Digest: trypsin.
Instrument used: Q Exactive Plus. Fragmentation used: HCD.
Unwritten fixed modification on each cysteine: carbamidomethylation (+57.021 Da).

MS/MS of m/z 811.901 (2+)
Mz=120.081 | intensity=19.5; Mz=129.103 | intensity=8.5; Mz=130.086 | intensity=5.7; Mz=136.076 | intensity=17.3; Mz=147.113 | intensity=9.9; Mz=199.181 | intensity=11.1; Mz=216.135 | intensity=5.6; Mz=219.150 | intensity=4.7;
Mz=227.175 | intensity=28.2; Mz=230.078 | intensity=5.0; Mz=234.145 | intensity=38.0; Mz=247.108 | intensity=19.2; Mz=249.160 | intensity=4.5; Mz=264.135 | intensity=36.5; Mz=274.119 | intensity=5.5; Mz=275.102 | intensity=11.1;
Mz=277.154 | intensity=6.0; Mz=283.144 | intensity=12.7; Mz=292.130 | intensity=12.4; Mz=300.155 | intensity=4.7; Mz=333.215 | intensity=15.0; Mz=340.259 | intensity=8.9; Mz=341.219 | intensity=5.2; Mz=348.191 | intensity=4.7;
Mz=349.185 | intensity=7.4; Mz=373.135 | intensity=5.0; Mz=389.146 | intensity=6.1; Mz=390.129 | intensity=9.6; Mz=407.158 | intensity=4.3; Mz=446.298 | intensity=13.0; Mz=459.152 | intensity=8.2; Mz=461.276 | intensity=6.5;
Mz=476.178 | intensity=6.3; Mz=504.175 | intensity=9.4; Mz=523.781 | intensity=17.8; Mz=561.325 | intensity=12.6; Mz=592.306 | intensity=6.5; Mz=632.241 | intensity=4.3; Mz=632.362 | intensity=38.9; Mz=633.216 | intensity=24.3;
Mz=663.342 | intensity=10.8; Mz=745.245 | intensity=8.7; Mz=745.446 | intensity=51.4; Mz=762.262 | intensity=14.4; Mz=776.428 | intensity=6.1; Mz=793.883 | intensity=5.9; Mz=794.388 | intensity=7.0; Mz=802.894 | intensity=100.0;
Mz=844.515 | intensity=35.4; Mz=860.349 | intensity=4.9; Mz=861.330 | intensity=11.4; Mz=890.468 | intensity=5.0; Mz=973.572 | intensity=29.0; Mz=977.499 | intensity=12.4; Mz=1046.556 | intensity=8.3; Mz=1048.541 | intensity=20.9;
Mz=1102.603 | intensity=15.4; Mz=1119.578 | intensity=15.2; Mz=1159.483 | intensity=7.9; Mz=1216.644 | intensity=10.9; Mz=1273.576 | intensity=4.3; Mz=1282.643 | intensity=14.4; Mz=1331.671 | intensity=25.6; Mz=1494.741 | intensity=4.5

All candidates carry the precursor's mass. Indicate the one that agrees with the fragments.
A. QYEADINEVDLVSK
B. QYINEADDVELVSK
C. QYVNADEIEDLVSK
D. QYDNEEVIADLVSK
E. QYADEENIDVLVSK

Option D.

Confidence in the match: 99%
Annotation: y1 at 147.11, y2 at 234.15, y3 at 333.22, y4 at 446.30, y5 at 561.33, y6 at 632.36, y7 at 745.45, y8 at 844.52, y10 at 1102.60, y11 at 1216.64, y12 at 1331.67, y13 at 1494.74, b2 at 292.13, b3 at 407.16, y1-H2O at 129.10, y1-NH3 at 130.09, y2-H2O at 216.14, b2-H2O at 274.12, b2-NH3 at 275.10, b3-H2O at 389.15, b3-NH3 at 390.13, b4-NH3 at 504.18, b5-NH3 at 633.22, b6-NH3 at 762.26, b7-H2O at 860.35, b7-NH3 at 861.33, b10-H2O at 1159.48, a2 at 264.14, precursor-H2O²⁺ at 802.89, int(DN) at 230.08, int(IAD) at 300.16, int(NEE) at 373.14, imm(Y) at 136.08